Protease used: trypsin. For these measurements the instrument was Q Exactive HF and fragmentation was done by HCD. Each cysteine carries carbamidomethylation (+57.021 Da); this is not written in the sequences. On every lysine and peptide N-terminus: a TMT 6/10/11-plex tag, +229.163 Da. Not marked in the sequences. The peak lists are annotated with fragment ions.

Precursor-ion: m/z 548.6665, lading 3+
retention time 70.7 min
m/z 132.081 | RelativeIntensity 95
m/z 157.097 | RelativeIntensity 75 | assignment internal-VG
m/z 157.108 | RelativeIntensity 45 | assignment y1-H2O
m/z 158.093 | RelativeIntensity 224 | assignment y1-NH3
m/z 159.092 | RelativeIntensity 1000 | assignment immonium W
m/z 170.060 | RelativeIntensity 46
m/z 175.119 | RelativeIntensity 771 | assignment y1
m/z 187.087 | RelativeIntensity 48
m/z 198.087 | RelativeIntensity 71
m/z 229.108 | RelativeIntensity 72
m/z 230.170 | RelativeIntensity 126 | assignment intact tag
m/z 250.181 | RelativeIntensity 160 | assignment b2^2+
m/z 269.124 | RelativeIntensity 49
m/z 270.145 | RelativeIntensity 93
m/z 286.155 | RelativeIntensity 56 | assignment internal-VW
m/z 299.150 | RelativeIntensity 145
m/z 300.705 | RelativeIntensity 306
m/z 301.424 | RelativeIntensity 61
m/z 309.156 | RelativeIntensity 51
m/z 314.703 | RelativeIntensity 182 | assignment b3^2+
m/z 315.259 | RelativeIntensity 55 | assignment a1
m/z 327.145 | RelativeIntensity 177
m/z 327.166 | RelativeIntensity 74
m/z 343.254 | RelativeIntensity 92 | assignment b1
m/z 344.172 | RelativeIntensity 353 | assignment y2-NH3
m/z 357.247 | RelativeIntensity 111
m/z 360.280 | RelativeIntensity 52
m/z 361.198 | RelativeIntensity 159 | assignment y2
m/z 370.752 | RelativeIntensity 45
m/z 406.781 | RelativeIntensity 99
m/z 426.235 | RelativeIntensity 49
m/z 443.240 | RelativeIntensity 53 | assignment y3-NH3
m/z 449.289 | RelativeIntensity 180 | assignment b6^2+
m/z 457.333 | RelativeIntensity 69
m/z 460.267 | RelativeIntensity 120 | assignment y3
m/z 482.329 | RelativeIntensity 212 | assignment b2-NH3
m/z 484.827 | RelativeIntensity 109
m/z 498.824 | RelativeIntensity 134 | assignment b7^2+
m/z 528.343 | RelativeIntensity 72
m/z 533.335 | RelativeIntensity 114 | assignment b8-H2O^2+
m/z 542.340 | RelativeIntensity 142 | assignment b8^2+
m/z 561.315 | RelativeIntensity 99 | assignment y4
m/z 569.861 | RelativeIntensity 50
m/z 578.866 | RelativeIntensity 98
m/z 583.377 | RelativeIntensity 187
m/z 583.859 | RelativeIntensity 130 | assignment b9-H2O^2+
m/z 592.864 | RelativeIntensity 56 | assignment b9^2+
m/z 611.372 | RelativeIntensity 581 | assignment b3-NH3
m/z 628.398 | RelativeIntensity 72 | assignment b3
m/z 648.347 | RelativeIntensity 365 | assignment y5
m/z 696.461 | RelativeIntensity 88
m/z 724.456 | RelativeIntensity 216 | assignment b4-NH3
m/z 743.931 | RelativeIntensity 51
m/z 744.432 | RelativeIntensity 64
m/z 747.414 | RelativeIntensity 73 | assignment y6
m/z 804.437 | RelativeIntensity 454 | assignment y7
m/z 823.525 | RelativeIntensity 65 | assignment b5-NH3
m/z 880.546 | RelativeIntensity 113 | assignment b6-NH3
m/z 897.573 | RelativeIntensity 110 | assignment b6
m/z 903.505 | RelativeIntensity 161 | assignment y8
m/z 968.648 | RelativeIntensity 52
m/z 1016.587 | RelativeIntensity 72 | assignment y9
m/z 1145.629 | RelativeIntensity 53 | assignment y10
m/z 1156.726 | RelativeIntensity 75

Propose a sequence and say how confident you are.
LREIVGVSTVWR (0.99)

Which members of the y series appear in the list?
y1, y2, y3, y4, y5, y6, y7, y8, y9 and y10.

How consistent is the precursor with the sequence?
With a calculated m/z of 548.6647, the error comes to +3.3 ppm.